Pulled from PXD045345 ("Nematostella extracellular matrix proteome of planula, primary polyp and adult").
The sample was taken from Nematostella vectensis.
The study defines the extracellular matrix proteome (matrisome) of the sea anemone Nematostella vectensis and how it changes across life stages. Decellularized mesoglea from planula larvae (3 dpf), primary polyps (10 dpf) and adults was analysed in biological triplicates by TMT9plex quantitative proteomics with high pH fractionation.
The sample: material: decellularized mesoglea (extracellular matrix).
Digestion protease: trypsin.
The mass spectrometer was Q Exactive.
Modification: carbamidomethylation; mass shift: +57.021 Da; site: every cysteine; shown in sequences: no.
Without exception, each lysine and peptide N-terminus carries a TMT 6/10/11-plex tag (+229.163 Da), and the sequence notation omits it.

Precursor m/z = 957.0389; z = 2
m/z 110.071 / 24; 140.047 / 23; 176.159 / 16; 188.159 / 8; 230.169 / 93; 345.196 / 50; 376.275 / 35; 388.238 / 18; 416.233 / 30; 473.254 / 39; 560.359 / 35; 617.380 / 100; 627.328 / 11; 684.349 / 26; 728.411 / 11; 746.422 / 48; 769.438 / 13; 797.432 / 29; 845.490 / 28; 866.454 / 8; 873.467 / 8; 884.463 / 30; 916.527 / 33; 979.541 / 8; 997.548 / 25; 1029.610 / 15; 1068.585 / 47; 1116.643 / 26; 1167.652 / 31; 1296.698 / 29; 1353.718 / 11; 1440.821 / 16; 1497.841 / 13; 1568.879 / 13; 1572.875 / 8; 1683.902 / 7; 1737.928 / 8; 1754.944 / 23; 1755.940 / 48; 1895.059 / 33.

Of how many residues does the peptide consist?
A total of 16 residues.

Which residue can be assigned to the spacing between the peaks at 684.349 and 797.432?
They sit 113.083 apart, and that matches leucine or isoleucine (L/I) (residue mass 113.084).

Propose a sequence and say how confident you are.
DAGPGGLSLAVEGPSK (99%)

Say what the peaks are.
y1	376.275
y3	560.359
y4	617.380
y5	746.422
y6	845.490
y7	916.527
y8	1029.610
y9	1116.643
y13	1440.821
y14	1497.841
y15	1568.879
b1	345.196
b2	416.233
b3	473.254
b5	627.328
b6	684.349
b7	797.432
b8	884.463
b9	997.548
b10	1068.585
b11	1167.652
b12	1296.698
b13	1353.718
y5-H2O	728.411
b8-H2O	866.454
b9-H2O	979.541
a2	388.238
a7	769.438
whole tag	230.169

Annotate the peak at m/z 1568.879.
m/z 1568.879 corresponds to y15, i.e. the last 15 residues (AGPGGLSLAVEGPSK), charge 1+.

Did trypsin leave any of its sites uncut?
The peptide contains none.

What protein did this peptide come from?
Calponin-homology (CH) domain-containing protein (NEMVEDRAFT_v1g239614, A7RNL3), residues 2088 to 2103.

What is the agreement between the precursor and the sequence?
Theory gives m/z 957.0408; the error is then -2.0 ppm.